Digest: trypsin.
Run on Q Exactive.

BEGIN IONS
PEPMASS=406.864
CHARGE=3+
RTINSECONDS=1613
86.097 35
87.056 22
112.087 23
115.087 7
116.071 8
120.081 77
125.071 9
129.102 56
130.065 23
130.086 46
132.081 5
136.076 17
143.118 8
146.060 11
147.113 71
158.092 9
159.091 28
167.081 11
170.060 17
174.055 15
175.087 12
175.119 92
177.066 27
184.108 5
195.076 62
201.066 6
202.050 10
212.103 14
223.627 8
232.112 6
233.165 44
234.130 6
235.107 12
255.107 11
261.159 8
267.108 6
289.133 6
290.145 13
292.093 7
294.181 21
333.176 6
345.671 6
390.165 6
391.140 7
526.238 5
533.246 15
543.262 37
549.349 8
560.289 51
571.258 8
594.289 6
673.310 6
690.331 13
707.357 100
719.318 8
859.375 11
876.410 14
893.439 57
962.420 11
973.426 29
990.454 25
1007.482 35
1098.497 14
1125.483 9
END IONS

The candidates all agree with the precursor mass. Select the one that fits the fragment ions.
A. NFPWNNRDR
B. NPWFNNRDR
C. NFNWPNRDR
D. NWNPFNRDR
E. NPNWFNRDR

E, i.e. NPNWFNRDR. Matches among the b and y ions: 4 for A, 6 for B, 4 for C, 5 for D and 8 for E.

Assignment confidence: 0.99
What each peak is: 707.36 [y5], 175.12 [y1], 120.08 [Imm-F], 195.08 [b2-NH3], 893.44 [y6], 560.29 [y4], 543.26 [y4-NH3], 1007.48 [y7], 159.09 [Imm-W], 990.45 [y7-NH3], 112.09 [Imm-R-NH3], 87.06 [a1], 533.25 [int FNRD], 212.10 [b2], 876.41 [y6-NH3], 690.33 [y5-NH3], 290.15 [y2], 158.09 [y1-NH3], 223.63 [y3++], 345.67 [y5-NH3++], 184.11 [a2]